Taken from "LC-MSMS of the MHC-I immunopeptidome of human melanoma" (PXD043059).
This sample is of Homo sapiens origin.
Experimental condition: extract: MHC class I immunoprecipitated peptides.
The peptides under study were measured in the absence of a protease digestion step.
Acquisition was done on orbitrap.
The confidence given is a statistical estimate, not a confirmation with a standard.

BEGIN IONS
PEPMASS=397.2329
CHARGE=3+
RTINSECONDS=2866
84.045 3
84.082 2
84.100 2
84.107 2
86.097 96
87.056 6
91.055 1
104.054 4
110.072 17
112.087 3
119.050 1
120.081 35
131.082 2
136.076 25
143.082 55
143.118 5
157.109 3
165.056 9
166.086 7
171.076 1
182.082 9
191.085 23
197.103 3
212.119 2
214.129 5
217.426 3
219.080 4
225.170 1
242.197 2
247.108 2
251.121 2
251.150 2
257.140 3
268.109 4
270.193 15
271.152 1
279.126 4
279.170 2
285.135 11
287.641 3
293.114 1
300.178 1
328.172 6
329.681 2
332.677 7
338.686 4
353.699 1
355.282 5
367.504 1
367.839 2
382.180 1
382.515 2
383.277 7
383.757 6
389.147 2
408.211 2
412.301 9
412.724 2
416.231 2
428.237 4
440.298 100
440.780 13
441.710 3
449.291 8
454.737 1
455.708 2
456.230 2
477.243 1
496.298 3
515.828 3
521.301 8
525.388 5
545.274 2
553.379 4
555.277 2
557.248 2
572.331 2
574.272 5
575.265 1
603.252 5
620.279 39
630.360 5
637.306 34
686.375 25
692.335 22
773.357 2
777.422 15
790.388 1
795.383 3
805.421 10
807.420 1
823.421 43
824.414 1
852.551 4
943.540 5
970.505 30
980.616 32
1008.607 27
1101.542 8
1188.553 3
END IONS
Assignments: immonium Q-NH3 (84.045); immonium L/I (86.097); immonium N (87.056); immonium R-NH3 (112.087); immonium Y (136.076); y1 (182.082); GR internal (214.129); a2 (242.197); b2 (270.193); RN internal (271.152); y2-NH3 (293.114); GRN internal (328.172); a3 (355.282); b3 (383.277); b7^2 (383.757); a4 (412.301); b4 (440.298); b8^2 (440.780); GRNQ internal (456.230); b9-NH3^2 (496.298); a5 (525.388); b5 (553.379); y5-NH3 (620.279); y5 (637.306); y7-NH3 (790.388); a9 (980.616); b9 (1008.607)
Putative IDs:
#1 RLLGIGRNQY, 99%
Formula: C52H88N18O14 | Share of listed intensity explained: 49% | Protein: Protein FAM91A1 (FAM91A1, Q658Y4) | Protein positions: 125-134 | Taxon: Homo sapiens | Neutral mass: 1188.677 Da | Residues whose order the peaks leave open: R1-L2, G6-R7
Likely co-fragmented peptide: SMFHNRHLF, 3+, precursor 396.86. Ions: y1 (166.086); b2 (219.080); y2 (279.170); y3 (416.231); y4 (572.331); y5 (686.375); b6 (773.357); y7 (970.505); y8 (1101.542)